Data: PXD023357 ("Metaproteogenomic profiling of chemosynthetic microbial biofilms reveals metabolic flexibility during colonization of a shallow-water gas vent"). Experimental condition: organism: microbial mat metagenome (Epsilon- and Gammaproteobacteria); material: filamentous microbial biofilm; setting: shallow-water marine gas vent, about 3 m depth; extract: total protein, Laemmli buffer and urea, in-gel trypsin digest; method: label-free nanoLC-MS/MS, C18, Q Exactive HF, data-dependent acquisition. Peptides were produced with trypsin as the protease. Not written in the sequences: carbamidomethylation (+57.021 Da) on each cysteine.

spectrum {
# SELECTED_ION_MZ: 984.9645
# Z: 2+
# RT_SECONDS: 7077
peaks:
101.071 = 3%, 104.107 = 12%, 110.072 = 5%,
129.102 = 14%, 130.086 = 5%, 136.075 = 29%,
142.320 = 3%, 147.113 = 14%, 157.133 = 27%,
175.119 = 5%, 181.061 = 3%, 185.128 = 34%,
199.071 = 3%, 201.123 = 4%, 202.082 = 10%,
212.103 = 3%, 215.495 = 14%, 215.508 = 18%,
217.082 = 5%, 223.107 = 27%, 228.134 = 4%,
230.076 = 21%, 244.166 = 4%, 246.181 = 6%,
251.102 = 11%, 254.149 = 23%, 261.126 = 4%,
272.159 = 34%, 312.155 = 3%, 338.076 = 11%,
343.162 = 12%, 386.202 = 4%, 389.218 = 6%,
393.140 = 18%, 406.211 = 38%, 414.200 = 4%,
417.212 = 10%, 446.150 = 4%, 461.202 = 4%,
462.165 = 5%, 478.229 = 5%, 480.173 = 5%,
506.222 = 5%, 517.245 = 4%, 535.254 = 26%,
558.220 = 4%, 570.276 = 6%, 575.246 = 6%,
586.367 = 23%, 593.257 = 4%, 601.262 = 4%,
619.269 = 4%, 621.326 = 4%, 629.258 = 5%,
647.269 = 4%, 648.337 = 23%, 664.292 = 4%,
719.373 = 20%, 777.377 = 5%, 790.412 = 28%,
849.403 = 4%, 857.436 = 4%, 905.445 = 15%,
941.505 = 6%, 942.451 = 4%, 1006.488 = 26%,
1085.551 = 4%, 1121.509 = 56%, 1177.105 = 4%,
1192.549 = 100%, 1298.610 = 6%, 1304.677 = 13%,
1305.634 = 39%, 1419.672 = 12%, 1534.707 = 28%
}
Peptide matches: {"ALSYN(+0.98)NIADTDAALECVK": 0.95, "ALSYNN(+0.98)IADTDAALECVK": 0.05}
The peaks do not settle the modification site.
PTMs: deamidation on N5; Chemical formula: C83H133N21O32S; Precursor mass error: -0.1 ppm; Explained intensity: 78%; Observed mass: 1967.914 Da; Order taken from the database: A1-L2
Peak annotations for the leading candidate:
129.102 → y1-H2O
130.086 → y1-NH3
136.075 → imm. Y
147.113 → y1
157.133 → a2
185.128 → b2
199.071 → int. DT-H2O
201.123 → int. LS
202.082 → int. N(+0.98)N-CO
217.082 → int. DT
223.107 → int. SY-CO
228.134 → int. NI
230.076 → int. N(+0.98)N
244.166 → a3
246.181 → y2
251.102 → int. SY
254.149 → b3-H2O
272.159 → b3
343.162 → int. N(+0.98)NI
393.140 → int. YN(+0.98)N
406.211 → y3
414.200 → int. N(+0.98)NIA
417.212 → b4-H2O
480.173 → int. SYN(+0.98)N
506.222 → int. YN(+0.98)NI
517.245 → y4-H2O
535.254 → y4
647.269 → b6-NH3
648.337 → y5
664.292 → b6
719.373 → y6
777.377 → b7
790.412 → y7
905.445 → y8
1006.488 → y9
1121.509 → y10
1192.549 → y11
1305.634 → y12
1419.672 → y13
1534.707 → y14